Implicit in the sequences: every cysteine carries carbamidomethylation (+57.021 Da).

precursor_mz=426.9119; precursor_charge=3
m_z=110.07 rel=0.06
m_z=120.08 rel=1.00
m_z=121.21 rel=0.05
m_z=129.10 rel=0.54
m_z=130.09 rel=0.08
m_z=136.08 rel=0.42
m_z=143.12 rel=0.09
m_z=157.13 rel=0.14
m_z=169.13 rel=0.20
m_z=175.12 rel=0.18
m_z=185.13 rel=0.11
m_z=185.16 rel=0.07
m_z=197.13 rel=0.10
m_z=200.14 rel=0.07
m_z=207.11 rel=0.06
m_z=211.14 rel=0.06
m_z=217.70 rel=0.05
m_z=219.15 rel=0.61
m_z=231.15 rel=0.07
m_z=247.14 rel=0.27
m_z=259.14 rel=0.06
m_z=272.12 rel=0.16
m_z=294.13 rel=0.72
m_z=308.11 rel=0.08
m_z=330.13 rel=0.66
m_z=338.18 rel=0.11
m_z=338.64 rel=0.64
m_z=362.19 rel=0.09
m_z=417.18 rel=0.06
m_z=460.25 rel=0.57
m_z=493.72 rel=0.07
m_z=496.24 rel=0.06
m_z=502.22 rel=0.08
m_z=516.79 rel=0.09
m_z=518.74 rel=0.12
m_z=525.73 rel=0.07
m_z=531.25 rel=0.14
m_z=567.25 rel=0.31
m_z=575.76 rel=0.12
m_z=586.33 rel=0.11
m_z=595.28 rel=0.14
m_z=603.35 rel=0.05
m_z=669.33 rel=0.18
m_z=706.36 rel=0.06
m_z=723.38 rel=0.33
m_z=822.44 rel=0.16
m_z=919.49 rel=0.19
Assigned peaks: 120.08 is F immonium | 136.08 is Y immonium | 169.13 is internal PV-CO | 175.12 is y1 | 197.13 is internal PV | 211.14 is internal IP | 219.15 is a2 | 247.14 is b2 | 338.18 is y2 | 362.19 is y5++ | 460.25 is y7++ | 516.79 is y8++ | 595.28 is y4 | 723.38 is y5 | 822.44 is y6 | 919.49 is y7
Sequence: FVIPVKQEYR
Conf.: secure
Modified residues: none; Chemical formula: C61H95N15O15; Calculated mass: 1277.7132 Da; Explained intensity: 47%; Bonds covered: 7 of 9; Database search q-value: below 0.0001; From protein: Endonuclease MutS2 (mutS2, A0ABM5LZK9); Protein positions: 197-206; Protein's organism: Bacillus atrophaeus; Observed mass: 1277.714 Da

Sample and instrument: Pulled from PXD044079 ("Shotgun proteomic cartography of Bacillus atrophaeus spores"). Organism(s): Bacillus atrophaeus ATCC 9372. Experimental condition: strain: ATCC 9372; material: spores; extract: SDS-PAGE single band, trypsin digest. The digest was prepared with trypsin. The spectra were recorded on Q Exactive HF.